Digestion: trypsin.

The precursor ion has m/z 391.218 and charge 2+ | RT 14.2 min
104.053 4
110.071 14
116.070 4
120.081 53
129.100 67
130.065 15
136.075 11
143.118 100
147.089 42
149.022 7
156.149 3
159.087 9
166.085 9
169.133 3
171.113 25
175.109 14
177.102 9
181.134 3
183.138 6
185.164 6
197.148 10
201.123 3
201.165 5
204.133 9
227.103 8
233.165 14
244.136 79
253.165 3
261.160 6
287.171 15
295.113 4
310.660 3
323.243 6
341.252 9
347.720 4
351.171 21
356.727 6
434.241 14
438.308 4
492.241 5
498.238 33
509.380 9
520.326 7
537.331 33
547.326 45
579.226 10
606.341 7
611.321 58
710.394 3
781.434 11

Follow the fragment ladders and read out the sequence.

A neutral mass of 780.421 Da follows from the precursor at m/z 391.218 with charge 2+.

In the y series, reading runs from the C-terminus and begins at water plus a proton (19.018):
y2 204.133: +185.115 = maybe G + K; order not shown
y3 351.171: +147.038 = M(+15.99)
y4 498.238: +147.067 = F
y5 611.321: +113.083 = L/I
y6 710.394: +99.073 = V
From the last y ion to the whole peptide (MH+): 71.03 = A

So far the sequence reads AVLFM(ox)(185.115 Da), with masses in place of the unread parts. L = Leu or Ile.

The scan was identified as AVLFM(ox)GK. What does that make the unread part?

185.115 = GK (calculated 185.116)
Calculated mass 780.420 Da; observed 780.421 Da.

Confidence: 99%
Fragment matches: immonium M at 104.05, immonium F at 120.08, a2+ at 143.12, b2+ at 171.11, y2+ at 204.13, y3-CH4SO+ at 287.17, y3+ at 351.17, y4-CH4SO+ at 434.24, y4+ at 498.24, y5-CH4SO+ at 547.33, y5+ at 611.32, y6+ at 710.39